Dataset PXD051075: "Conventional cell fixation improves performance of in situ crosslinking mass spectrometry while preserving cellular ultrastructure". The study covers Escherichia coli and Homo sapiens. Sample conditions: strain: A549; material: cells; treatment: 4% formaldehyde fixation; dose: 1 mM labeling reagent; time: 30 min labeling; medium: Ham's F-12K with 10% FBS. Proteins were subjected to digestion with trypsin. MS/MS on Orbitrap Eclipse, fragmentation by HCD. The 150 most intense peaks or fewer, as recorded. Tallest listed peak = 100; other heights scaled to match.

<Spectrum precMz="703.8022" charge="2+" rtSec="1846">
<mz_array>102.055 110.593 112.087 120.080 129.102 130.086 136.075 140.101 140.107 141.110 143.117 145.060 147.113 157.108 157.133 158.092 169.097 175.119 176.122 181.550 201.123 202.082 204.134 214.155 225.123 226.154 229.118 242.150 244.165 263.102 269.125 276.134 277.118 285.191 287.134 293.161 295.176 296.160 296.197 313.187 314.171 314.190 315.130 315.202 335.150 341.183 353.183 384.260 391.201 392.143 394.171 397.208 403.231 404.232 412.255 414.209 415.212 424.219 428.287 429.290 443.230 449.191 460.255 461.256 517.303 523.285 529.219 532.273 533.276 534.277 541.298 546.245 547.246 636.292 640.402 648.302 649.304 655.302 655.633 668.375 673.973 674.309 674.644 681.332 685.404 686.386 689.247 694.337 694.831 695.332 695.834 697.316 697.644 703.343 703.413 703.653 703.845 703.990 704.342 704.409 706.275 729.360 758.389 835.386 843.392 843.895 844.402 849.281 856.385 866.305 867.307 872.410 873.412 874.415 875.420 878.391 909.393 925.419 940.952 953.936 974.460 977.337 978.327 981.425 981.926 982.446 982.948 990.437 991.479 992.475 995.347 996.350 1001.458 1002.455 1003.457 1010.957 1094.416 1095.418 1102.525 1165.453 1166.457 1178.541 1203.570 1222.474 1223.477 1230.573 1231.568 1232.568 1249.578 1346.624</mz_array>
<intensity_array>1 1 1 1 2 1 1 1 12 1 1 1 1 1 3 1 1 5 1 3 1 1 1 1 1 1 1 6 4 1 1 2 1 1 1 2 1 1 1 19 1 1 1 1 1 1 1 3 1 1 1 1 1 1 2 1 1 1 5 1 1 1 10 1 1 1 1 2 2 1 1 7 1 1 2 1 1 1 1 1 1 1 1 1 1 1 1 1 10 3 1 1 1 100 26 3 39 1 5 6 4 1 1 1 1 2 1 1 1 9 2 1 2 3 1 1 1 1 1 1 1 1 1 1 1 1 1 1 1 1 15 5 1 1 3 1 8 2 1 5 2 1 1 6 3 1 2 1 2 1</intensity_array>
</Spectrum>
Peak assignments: y(1) (175.119) | y(2) (335.150) | y(3) (449.191) | y(4) (546.245) | y(5) (706.275) | y(6) (866.305) | y(7) (995.347) | y(8) (1094.416) | y(9) (1165.453) | y(10) (1222.474) | b(2) (242.150) | b(3) (313.187) | b(4) (412.255) | b(5) (541.298) | y(1)-H2O (157.108) | y(1)-NH3 (158.092) | y(4)-NH3 (529.219) | y(5)-NH3 (689.247) | y(6)-NH3 (849.281) | y(7)-H2O (977.337) | y(7)-NH3 (978.327) | b(2)-NH3 (225.123) | b(3)-H2O (295.176) | b(3)-NH3 (296.160) | b(5)-H2O (523.285) | a(1) (157.133) | a(2) (214.155) | a(3) (285.191) | a(4) (384.260) | VE-CO internal (201.123) | VE internal (229.118) | imm E (102.055) | imm R-NH3 (112.087) | y(1) iso1 (176.122) | b(3) iso1 (314.190) | y(4) iso1 (547.246) | y(6) iso1 (867.307) | y(7) iso1 (996.350) | y(8) iso1 (1095.418) | y(9) iso1 (1166.457) | y(10) iso1 (1223.477)
Best candidate: K(+56.03)GAVEC(+57.02)C(+57.02)PNC(+57.02)R
ID confidence: 85%
Could also be: -
PTMs: propionylation on K1, carbamidomethylation on C6, carbamidomethylation on C7 and carbamidomethylation on C10
Calculated mass: 1405.5901 Da
Error: -0.2 ppm
Bond coverage: 10 of 10
From protein: DnaJ homolog subfamily A member 1 (DNAJA1, P31689)
Position in protein: 144-154
Species: Homo sapiens
Measured neutral mass: 1405.590 Da
Stretches of unproven order: none